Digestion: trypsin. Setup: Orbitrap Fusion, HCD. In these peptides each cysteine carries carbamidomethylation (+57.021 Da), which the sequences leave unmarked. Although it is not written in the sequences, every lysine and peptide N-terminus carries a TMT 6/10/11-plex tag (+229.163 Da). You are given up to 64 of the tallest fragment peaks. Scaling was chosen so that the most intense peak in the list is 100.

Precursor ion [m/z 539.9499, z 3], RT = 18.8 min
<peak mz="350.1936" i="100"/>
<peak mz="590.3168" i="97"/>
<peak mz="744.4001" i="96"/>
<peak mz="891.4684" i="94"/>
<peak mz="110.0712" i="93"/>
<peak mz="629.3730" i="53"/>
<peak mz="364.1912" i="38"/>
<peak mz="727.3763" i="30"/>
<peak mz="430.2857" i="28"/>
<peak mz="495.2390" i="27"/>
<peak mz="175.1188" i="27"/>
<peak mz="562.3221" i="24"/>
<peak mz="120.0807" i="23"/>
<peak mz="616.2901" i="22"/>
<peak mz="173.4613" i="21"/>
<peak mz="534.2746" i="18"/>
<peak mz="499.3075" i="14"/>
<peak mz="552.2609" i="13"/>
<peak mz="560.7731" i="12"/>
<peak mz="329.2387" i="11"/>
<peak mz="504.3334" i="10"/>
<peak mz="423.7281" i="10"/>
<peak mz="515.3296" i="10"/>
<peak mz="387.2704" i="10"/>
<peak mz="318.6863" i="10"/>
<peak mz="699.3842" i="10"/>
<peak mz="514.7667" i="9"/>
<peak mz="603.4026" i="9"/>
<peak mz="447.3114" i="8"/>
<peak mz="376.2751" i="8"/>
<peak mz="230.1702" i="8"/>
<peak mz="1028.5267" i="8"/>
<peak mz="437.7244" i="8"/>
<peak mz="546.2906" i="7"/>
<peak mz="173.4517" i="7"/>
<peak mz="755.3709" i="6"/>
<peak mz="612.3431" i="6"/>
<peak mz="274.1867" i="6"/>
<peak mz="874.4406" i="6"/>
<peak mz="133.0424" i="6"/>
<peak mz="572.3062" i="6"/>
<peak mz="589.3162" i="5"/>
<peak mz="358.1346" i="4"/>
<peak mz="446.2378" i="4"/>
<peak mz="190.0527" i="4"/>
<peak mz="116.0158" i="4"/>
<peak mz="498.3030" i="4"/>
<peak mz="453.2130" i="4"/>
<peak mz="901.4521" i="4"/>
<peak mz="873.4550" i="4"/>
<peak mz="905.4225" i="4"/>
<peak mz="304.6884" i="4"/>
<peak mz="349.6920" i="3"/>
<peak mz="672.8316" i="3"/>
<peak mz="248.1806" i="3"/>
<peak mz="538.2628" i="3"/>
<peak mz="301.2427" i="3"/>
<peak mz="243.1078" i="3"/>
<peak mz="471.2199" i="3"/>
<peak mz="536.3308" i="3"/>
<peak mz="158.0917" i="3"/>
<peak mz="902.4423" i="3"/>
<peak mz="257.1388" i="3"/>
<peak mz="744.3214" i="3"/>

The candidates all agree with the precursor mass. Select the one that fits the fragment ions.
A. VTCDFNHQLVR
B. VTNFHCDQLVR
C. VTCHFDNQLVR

Candidate C.

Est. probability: 0.99
Matched peaks:
175.1188 y1
274.1867 y2
387.2704 y3
515.3296 y4
629.3730 y5
744.4001 y6
891.4684 y7
446.2378 y7++
1028.5267 y8
514.7667 y8++
329.2387 b1
430.2857 b2
590.3168 b3
727.3763 b4
364.1912 b4++
874.4406 b5
437.7244 b5++
495.2390 b6++
552.2609 b7++
616.2901 b8++
672.8316 b9++
158.0917 y1-NH3
498.3030 y4-NH3
612.3431 y5-NH3
873.4550 y7-H2O
572.3062 b3-H2O
301.2427 a1
562.3221 a3
699.3842 a4
534.2746 prec-NH3+++
243.1078 int(NQ)
358.1346 int(DNQ)
471.2199 int(DNQL)
110.0712 imm. H
120.0807 imm. F
133.0424 imm. C(cam)
230.1702 tag ion